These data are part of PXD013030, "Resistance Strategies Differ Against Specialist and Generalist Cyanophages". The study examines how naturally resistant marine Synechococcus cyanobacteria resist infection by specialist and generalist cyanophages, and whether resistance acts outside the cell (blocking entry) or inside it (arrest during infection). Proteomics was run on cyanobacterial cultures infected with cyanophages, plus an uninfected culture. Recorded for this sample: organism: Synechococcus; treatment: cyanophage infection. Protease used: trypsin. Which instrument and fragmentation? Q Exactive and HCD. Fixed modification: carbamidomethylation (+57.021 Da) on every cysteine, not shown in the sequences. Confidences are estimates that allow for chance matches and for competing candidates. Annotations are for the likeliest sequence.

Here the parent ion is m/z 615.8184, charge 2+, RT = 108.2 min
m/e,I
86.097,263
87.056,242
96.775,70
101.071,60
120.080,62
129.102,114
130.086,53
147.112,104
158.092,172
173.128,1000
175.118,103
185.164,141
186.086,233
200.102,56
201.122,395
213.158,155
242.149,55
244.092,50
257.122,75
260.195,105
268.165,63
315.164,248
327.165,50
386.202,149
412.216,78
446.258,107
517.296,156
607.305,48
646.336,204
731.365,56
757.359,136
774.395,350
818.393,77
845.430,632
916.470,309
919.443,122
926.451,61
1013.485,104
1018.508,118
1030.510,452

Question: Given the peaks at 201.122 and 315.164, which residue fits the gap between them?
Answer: Delta = 114.042; match: asparagine (N) (residue mass 114.043).

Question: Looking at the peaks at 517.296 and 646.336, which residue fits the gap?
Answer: They sit 129.040 apart, and that matches glutamate (E) (residue mass 129.043).

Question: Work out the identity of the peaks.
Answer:
173.128: a2+
845.430: y8+
1030.510: y10+
201.122: b2+
774.395: y7+
916.470: y9+
86.097: L/I immonium
315.164: b3+
87.056: N immonium
186.086: NA internal
646.336: y6+
158.092: NA-CO internal
517.296: y5+
386.202: b4+
129.102: y1-H2O+
446.258: y4+
260.195: y2+
1013.485: y10-NH3+
147.112: y1+
257.122: NAA internal
101.071: Q immonium
200.102: AQ internal
130.086: y1-NH3+
607.305: prec-NH3++

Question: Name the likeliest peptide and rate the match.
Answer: {"SLNAAQEAGELK": 0.99}

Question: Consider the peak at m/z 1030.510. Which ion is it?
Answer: mz=1030.510; ion=y10+; description=the last 10 residues (NAAQEAGELK), charge 1+

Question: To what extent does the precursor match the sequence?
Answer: Calculation gives m/z 615.8199, hence an error of -2.4 ppm.